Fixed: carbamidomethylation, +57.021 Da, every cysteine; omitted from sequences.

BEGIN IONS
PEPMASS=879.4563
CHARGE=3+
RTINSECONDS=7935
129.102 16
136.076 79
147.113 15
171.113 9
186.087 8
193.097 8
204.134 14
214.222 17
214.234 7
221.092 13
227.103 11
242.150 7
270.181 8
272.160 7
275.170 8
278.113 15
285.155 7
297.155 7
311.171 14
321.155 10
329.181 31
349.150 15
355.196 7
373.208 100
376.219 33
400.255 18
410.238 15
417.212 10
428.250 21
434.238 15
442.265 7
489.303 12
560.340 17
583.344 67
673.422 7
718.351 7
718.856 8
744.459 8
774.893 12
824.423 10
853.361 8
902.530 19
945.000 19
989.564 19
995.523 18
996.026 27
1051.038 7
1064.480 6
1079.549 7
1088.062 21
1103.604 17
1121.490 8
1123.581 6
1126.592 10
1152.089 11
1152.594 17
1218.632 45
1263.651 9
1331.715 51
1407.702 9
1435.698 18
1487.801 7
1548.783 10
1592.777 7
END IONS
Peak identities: 147.113 is y1 +K, 373.208 is y3 +PQ(deam), 583.344 is y5 +PL, 1126.592 is y10, 1263.651 is y11 +H, 1435.698 is y13 +GD, 718.351 is y13++, 1548.783 is y14 +I, 774.893 is y14++, 824.423 is y15++ +V, 945.000 is y18++ +GAL, 995.523 is y19++ +T, 1088.062 is y21++ +GQ, 1123.581 is y22++ +A, 1152.089 is y23++ +G, 171.113 is b2 +LG, 129.102 is y1-H2O, 355.196 is y3-H2O, 1051.038 is y20-NH3++, 1079.549 is y21-NH3++, 186.087 is int. GQ, 193.097 is int. GY-CO, 221.092 is int. GY, 227.103 is int. PQ(deam), 242.150 is int. GAL, 270.181 is int. VIG, 278.113 is int. GYG, 349.150 is int. GYGA, 136.076 is Imm-Y, 718.856 is y13++ isotope, 996.026 is y19++ isotope, 1152.594 is y23++ isotope
Ranked matches:
  LGYGAGQTGALVIGDHGQNMIPLPQ(deam)K (good, 85%)
Elemental formula: C116H186N32O36S; Calculated monoisotopic mass: 2635.3428 Da; Mass error: +1.6 ppm; Bonds covered: 14 of 25; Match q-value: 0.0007; Neutral mass: 2635.347 Da; Stretches of unproven order: L1-G2, G6-Q7, G9-L11, G14-D15, G17-I21, P22-L23, P24-Q25

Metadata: Conditions of this sample: organism: microbial mat metagenome (Epsilon- and Gammaproteobacteria); material: filamentous microbial biofilm; setting: shallow-water marine gas vent, about 3 m depth; extract: total protein, Laemmli buffer and urea, in-gel trypsin digest; method: label-free nanoLC-MS/MS, C18, Q Exactive HF, data-dependent acquisition. Enzyme: trypsin.